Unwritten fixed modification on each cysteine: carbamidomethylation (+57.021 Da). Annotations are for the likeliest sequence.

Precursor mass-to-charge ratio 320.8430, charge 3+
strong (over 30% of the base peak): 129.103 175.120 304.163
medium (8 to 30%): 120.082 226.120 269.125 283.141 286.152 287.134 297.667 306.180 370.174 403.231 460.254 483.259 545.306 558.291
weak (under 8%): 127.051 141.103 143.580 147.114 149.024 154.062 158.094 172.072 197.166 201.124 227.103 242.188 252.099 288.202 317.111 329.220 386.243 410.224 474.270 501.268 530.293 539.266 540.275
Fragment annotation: {"y2-H2O++": 143.580, "y1-NH3": 158.094, "y1": 175.120, "int LS": 201.124, "b2": 242.188, "y2-H2O": 286.152, "y2-NH3": 287.134, "y2": 304.163, "int SGDG": 317.111, "b3": 329.220, "b4": 386.243, "y3": 403.231, "y4": 460.254, "b5-H2O": 483.259, "b5": 501.268, "a6": 530.293, "b6-H2O": 540.275, "b6": 558.291}
Proposed peptide: KLSGDGVER
P(correct): 99%
Error: +3.7 ppm
Explained intensity: 57%
Measured neutral mass: 959.507 Da
Stretches of unproven order: K1-L2

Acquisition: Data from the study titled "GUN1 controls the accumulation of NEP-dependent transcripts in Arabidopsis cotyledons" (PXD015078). The origin of the sample is Arabidopsis thaliana. Sample conditions: strain: Col-0; genotype: wild type; material: seedlings (cotyledons); treatment: none (no lincomycin); time: 6 days after sowing; extract: soluble protein fraction. Enzyme used for proteolysis: trypsin. The data come from Q Exactive.